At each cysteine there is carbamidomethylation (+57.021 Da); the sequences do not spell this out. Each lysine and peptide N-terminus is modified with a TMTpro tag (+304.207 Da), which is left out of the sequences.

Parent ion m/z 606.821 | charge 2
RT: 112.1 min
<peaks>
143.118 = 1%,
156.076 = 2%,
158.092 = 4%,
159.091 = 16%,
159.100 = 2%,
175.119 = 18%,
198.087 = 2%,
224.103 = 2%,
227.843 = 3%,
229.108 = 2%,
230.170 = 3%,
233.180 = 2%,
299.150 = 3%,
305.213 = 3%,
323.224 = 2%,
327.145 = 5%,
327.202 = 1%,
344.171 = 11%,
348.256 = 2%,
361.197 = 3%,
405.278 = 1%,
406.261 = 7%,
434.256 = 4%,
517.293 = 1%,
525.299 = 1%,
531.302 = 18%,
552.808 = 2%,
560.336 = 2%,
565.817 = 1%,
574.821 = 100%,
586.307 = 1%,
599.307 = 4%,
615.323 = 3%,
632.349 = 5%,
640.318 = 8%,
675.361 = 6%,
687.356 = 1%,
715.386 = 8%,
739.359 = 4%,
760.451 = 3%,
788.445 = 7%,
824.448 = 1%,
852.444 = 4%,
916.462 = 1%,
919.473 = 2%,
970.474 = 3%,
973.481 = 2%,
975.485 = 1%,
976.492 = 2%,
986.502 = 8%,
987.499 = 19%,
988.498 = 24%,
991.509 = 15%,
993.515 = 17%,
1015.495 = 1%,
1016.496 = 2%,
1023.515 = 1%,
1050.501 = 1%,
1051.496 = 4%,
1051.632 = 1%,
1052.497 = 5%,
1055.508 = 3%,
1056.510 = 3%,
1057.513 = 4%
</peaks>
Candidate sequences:
1) EM(+15.99)TGIWR (moderate)
2) EM(+15.99)TGLWR (very weak)
I/L variants: identical fragment masses.
Measured neutral mass: 1211.627 Da
Ion assignments, taking the likeliest candidate: [(158.092, "y1-NH3"), (159.091, "imm. W"), (175.119, "y1"), (305.213, "intact tag"), (344.171, "y2-NH3"), (361.197, "y2"), (406.261, "a1"), (434.256, "b1"), (517.293, "b2-CH4SO"), (531.302, "y4"), (574.821, "precursor-CH4SO 2+"), (615.323, "y5-NH3"), (632.349, "y5"), (675.361, "b4-CH4SO"), (715.386, "y6-CH4SO"), (739.359, "b4"), (788.445, "b5-CH4SO"), (824.448, "a5"), (852.444, "b5")]

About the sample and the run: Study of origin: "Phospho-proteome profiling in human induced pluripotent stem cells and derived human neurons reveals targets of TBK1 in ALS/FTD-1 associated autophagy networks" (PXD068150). The sample analysed here came from Homo sapiens. Experimental condition: method: TMTpro 18-plex, Orbitrap HCD MS2. Digestion was done with trypsin. Peptide fragmentation: HCD.